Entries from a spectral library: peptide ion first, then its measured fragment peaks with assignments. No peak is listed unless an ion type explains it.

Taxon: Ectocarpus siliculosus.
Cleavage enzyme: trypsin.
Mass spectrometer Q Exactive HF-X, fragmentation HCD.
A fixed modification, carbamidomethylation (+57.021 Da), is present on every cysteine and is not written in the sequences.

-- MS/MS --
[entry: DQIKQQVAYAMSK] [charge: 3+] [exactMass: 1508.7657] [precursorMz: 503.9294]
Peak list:
129.1025	100 "y1-H2O"
130.0867	15 "y1-NH3"
136.0759	53 "Imm-Y"
147.1131	28 "y1"
227.0663	12 "b2-NH3"
234.1454	30 "y2"
244.0932	47 "b2"
306.1447	17 "int AYA"
365.1844	16 "y3"
436.2227	24 "y4"
599.2869	30 "y5"
670.3208	47 "y6"
741.3923	18 "b6"
Estimated probability: 99%

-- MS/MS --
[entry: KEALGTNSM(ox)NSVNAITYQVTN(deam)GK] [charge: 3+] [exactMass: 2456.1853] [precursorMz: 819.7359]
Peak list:
186.0874	10 "int NA"
204.1343	20 "y2"
240.1346	11 "b2-H2O"
319.1608	33 "y3"
329.1808	11 "b3"
393.1761	11 "int TYQ"
420.2083	42 "y4"
442.2657	22 "b4"
519.2775	26 "y5"
566.2590	18 "b11-H2O^2"
575.2693	22 "b11^2"
647.3354	22 "y6"
708.3322	12 "b14-H2O^2"
708.8273	15 "b14-NH3^2"
714.3760	10 "b7"
717.3374	46 "b14^2"
792.3803	9 "y7-H2O"
801.4067	9 "b8"
810.3999	40 "y7"
893.4390	10 "y8-H2O"
911.4456	100 "y8"
948.4437	16 "b9"
1019.4993	18 "b19^2"
1024.5299	45 "y9"
1062.4899	8 "b10"
1095.5659	22 "y10"
1131.5146	10 "b11-H2O"
1149.5170	11 "b11"
1209.6096	59 "y11"
1248.5879	14 "b12"
1308.6835	10 "y12"
Estimated probability: 99%